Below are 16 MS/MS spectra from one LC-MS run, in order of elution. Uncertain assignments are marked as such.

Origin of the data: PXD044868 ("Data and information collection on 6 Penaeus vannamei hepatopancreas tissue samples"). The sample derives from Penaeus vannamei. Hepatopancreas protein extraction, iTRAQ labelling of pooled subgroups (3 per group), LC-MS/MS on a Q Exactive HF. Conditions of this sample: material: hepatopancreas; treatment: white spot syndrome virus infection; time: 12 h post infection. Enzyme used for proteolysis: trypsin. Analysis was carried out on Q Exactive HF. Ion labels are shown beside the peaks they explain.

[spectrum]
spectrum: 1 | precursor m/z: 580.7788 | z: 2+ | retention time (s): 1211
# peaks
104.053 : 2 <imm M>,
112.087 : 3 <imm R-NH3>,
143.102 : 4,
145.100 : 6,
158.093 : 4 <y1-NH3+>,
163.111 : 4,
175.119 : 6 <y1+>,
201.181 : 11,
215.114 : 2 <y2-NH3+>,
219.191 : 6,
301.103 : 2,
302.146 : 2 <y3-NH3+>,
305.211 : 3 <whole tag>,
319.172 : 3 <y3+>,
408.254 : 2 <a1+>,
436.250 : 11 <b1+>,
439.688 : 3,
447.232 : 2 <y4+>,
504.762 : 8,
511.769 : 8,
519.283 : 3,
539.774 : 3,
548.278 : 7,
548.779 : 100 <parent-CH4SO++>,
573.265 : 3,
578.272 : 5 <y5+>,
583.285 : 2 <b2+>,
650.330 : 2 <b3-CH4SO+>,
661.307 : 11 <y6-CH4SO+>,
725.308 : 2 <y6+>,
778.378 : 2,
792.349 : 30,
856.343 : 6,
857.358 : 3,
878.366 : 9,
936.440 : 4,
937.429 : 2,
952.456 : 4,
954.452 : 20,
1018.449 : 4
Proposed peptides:
* [+304.2054]-MM[+15.9949]MQSGR - 90%
Modified residues: an iTRAQ 8-plex tag on the N-terminus and oxidation on M2

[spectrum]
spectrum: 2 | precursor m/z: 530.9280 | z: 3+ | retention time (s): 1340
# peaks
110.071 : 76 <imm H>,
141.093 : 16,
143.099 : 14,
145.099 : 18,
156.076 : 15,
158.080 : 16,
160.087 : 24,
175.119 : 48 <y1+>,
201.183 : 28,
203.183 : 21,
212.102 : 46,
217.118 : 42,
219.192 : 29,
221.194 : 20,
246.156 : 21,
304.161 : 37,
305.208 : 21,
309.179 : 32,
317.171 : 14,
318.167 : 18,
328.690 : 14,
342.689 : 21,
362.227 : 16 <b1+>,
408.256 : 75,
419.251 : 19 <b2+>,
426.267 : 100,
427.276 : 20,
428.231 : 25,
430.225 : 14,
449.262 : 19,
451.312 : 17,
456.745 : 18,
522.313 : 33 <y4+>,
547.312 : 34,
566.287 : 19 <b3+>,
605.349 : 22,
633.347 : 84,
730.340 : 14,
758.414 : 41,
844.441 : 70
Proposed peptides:
* [+304.2054]-GGM[+15.9949]MDDAAPIHR - 85%
Modified residues: an iTRAQ 8-plex tag on the N-terminus and oxidation on M3

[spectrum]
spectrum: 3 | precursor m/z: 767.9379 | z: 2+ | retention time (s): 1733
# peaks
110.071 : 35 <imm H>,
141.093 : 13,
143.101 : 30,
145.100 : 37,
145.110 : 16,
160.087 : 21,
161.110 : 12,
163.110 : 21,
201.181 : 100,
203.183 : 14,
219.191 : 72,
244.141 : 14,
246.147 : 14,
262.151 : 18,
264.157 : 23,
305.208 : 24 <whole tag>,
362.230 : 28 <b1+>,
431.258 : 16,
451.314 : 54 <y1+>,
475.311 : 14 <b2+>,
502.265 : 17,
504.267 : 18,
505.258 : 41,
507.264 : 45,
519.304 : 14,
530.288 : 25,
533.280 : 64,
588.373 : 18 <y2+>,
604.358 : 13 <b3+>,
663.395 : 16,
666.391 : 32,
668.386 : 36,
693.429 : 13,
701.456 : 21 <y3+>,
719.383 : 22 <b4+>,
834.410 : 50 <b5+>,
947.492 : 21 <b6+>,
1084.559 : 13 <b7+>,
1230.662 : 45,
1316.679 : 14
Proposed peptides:
* [+304.2054]-GLEDDLHK[+304.2054] - 99%
Modified residues: an iTRAQ 8-plex tag on the N-terminus and an iTRAQ 8-plex tag on K8

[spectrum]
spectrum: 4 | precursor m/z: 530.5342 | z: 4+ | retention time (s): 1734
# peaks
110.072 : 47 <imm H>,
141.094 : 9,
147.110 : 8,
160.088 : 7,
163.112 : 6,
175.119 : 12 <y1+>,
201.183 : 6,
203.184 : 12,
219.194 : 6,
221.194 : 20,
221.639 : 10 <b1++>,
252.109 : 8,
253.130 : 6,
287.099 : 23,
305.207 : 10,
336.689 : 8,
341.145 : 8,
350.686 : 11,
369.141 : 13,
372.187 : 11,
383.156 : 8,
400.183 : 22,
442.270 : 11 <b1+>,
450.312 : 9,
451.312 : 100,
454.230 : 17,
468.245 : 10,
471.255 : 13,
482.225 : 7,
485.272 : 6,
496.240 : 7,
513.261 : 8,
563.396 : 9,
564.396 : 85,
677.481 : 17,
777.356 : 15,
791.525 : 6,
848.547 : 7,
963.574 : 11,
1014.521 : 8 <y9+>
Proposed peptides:
* [+304.2054]-HLINEGHPDSEQIGIR - 60%

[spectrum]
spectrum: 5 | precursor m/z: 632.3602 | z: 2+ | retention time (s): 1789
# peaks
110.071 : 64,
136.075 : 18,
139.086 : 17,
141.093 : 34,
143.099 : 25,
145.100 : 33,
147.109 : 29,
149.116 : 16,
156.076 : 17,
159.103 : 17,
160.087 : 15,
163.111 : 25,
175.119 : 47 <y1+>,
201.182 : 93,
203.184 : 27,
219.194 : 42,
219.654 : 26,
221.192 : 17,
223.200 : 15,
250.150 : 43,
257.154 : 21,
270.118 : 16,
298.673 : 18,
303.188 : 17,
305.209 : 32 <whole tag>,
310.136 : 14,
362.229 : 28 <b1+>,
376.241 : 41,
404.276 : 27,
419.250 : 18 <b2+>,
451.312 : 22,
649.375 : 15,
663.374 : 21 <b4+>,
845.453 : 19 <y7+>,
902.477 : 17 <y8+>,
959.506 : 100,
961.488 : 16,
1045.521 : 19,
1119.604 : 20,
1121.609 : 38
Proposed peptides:
* [+304.2054]-GGPFLQQGR - 90%
Modified residues: an iTRAQ 8-plex tag on the N-terminus

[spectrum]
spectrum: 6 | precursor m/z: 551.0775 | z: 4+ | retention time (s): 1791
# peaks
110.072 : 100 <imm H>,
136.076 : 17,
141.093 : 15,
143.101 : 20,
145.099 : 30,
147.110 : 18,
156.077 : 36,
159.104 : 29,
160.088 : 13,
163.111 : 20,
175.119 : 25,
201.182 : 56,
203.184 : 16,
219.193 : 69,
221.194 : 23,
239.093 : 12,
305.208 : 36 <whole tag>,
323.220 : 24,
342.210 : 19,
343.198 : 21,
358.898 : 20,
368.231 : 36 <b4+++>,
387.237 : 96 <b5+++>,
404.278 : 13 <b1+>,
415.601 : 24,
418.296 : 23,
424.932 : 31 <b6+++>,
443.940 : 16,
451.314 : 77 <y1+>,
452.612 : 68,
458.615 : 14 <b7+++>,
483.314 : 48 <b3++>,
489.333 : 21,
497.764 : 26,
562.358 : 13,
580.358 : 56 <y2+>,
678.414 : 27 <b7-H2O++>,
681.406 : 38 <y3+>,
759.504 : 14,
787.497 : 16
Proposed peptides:
* [+304.2054]-VK[+304.2054]EHGLTFTEK[+304.2054] - 99%
Modified residues: an iTRAQ 8-plex tag on the N-terminus, an iTRAQ 8-plex tag on K2 and an iTRAQ 8-plex tag on K11

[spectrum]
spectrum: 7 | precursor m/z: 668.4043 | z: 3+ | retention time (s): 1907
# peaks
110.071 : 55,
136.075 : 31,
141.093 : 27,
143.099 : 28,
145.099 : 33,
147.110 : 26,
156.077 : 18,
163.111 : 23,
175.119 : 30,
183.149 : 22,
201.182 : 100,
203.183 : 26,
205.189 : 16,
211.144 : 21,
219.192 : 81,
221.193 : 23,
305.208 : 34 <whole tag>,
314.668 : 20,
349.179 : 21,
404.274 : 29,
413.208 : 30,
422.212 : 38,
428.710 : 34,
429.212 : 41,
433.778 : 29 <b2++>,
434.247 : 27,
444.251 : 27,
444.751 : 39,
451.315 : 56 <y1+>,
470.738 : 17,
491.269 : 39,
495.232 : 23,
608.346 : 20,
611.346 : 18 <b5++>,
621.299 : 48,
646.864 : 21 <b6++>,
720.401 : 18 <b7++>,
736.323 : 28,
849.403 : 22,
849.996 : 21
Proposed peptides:
* [+304.2054]-EK[+304.2054]PEEAFIK[+304.2054] - 90%
Modified residues: an iTRAQ 8-plex tag on the N-terminus, an iTRAQ 8-plex tag on K2 and an iTRAQ 8-plex tag on K9

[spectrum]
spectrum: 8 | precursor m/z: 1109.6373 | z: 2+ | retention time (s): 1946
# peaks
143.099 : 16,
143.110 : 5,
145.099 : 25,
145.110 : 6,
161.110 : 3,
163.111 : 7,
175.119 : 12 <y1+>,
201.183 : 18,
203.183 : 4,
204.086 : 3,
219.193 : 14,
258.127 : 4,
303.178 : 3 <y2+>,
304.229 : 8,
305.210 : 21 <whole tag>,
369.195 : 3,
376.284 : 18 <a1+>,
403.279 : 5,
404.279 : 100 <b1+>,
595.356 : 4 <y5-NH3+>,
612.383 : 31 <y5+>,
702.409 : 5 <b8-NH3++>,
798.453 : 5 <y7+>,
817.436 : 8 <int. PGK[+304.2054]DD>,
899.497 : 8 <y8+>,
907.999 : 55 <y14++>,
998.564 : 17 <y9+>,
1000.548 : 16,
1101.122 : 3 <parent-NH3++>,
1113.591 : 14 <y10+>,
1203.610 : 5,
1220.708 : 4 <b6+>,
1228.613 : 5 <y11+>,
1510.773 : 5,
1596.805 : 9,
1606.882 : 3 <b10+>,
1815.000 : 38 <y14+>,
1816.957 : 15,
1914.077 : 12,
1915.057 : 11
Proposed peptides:
* [+304.2054]-VPGK[+304.2054]DDVTGEPLVQR - 99%
Modified residues: an iTRAQ 8-plex tag on the N-terminus and an iTRAQ 8-plex tag on K4

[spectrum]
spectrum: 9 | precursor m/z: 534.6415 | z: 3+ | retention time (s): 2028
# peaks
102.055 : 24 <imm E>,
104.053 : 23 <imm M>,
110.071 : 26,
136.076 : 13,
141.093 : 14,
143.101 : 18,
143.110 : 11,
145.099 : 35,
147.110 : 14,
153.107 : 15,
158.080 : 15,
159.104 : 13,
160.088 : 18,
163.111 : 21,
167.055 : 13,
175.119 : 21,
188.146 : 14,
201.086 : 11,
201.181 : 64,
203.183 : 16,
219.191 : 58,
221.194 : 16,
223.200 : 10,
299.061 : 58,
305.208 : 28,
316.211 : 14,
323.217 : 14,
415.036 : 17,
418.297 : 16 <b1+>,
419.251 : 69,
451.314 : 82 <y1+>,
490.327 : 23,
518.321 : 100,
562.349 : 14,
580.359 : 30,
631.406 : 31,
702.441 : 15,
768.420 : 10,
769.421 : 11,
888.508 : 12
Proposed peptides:
* [+304.2054]-LGM[+15.9949]SLEEAK[+304.2054] - 35%
* [+304.2054]-LGM[+15.9949]SLEAEK[+304.2054] - 5%

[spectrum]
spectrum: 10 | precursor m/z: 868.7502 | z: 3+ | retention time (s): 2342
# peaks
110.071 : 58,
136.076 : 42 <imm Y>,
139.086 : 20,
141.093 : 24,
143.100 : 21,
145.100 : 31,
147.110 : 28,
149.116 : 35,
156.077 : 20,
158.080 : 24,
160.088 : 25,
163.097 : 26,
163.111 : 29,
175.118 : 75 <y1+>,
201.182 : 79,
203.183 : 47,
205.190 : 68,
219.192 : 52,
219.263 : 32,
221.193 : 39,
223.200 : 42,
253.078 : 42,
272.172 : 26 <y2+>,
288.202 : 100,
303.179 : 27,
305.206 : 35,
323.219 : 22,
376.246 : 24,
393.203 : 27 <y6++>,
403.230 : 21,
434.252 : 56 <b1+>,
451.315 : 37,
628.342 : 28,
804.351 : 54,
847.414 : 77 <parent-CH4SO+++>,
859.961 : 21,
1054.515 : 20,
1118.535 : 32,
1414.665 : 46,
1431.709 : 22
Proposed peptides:
* [+304.2054]-EVGEVSYVEM[+15.9949]FNDENNRPR - 60%

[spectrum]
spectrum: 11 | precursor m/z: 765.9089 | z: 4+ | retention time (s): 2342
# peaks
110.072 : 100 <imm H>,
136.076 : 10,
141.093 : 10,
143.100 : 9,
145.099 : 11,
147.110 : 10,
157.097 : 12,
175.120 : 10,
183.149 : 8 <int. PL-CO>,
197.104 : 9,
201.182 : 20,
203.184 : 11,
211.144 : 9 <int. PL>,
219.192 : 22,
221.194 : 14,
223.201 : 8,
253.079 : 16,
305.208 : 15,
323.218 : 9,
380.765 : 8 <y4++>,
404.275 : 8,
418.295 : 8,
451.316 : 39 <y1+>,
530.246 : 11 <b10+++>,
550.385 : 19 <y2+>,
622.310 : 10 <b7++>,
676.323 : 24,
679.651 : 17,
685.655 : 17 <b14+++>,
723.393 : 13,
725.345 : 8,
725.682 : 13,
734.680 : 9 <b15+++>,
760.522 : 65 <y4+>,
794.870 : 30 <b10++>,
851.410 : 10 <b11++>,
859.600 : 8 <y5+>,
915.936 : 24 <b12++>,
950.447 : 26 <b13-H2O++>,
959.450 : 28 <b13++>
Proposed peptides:
* [+304.2054]-RIC[+57.0215]EEHNTEDLESHFVPLVK[+304.2054] - 99%
Modified residues: an iTRAQ 8-plex tag on the N-terminus, carbamidomethylation on C3 and an iTRAQ 8-plex tag on K20

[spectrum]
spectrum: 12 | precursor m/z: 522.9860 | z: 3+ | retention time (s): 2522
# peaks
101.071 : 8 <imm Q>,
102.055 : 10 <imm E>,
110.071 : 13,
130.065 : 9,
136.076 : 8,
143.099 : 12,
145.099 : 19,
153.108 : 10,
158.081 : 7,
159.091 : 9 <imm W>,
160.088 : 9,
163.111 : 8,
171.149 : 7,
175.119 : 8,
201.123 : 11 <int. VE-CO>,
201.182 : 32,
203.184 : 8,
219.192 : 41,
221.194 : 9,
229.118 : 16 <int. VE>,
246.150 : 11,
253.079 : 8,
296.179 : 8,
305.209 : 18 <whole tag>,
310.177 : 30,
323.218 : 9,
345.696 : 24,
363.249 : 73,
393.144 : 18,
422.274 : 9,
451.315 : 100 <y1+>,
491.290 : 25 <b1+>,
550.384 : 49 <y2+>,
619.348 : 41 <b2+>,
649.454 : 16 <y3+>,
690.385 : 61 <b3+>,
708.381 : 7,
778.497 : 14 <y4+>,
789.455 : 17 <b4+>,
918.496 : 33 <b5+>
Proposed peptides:
* [+304.2054]-WQAVEVVK[+304.2054] - 99%
Modified residues: an iTRAQ 8-plex tag on the N-terminus and an iTRAQ 8-plex tag on K8

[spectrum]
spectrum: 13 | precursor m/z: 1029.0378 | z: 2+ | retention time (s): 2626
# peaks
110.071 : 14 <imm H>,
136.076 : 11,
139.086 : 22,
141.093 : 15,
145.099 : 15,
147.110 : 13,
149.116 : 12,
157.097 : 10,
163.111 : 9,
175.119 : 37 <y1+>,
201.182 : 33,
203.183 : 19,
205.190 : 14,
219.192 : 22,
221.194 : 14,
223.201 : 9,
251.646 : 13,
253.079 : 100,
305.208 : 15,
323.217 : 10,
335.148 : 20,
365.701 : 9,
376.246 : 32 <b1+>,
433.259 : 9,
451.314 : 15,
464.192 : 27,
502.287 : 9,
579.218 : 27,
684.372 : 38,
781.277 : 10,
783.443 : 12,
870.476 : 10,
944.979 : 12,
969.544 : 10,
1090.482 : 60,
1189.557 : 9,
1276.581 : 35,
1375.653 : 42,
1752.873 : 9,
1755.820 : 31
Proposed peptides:
* [+304.2054]-AWEAANNITVEELHR - 60%

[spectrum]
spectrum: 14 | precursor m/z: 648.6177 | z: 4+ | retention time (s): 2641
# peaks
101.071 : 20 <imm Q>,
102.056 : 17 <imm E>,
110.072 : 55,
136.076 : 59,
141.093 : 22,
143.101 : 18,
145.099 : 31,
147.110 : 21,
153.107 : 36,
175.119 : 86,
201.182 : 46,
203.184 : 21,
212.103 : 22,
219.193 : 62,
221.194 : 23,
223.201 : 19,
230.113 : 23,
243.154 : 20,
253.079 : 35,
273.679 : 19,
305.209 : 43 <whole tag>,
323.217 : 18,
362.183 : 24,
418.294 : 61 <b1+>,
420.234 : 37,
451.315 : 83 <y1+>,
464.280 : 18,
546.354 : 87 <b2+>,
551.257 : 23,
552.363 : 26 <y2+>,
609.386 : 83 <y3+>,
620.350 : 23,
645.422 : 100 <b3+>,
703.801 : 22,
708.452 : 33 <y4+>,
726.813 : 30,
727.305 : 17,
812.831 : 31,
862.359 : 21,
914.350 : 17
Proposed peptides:
* [+304.2054]-IQVPNAADNSDEIIVVGTK[+304.2054] - 90%
Modified residues: an iTRAQ 8-plex tag on the N-terminus and an iTRAQ 8-plex tag on K19

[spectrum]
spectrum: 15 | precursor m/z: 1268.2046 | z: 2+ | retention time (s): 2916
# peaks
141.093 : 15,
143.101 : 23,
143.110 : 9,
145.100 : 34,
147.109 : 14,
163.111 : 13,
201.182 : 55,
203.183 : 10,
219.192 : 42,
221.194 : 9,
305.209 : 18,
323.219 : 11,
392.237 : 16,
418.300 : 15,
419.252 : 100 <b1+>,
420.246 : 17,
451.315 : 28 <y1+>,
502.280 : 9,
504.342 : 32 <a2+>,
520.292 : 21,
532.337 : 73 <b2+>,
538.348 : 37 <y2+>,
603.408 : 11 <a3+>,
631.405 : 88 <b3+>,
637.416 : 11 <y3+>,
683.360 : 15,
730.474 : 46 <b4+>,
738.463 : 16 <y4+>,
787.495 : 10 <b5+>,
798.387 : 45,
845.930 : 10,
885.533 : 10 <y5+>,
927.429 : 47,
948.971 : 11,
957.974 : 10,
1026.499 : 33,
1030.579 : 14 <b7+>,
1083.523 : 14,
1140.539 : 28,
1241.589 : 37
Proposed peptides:
* [+304.2054]-NIVVGQDSGTVEFFTVSK[+304.2054] - 99%
Modified residues: an iTRAQ 8-plex tag on the N-terminus and an iTRAQ 8-plex tag on K18

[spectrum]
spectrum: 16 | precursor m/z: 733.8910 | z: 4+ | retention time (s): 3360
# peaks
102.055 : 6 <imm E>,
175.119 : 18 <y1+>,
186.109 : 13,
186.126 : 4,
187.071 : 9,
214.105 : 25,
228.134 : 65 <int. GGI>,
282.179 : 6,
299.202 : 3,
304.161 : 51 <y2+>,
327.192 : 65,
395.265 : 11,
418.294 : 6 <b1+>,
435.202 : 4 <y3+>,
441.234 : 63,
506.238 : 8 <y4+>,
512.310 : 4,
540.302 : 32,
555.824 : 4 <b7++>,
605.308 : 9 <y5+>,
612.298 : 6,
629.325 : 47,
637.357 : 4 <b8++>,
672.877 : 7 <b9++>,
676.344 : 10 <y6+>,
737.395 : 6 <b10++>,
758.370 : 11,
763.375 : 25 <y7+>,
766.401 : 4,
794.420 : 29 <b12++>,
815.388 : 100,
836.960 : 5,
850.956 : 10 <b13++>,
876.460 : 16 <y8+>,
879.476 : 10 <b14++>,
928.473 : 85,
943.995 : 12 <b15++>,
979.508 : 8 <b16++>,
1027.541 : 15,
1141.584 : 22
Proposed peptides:
* [+304.2054]-IIVVEDHYAEGGIGEAVLSAVAMER - 99%
Modified residues: an iTRAQ 8-plex tag on the N-terminus